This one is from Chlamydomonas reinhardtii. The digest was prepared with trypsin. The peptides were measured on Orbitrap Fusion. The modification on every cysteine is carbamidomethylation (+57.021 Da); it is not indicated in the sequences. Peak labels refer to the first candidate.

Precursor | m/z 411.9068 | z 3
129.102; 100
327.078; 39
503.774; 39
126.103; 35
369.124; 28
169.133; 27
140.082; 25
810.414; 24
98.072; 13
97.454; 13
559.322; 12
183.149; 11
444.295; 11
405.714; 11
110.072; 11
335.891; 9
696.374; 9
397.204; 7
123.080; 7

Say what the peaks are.
y_4: 444.295
y_5: 559.322
y_6: 696.374
y_7: 810.414
y_7++: 405.714
y_9++: 503.774
y_7-NH3++: 397.204
imm(H): 110.072

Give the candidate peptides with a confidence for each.
KVPVNHDIVGR (secure)

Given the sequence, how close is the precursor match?
From the calculated m/z, 411.9069, an error of -0.3 ppm follows.

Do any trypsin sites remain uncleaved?
The count is 1, after K1.

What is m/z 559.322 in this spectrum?
That peak, m/z 559.322, is y_5: the last 5 residues (DIVGR), charge 1+.

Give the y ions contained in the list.
y4, y5, y6, y7 and y9.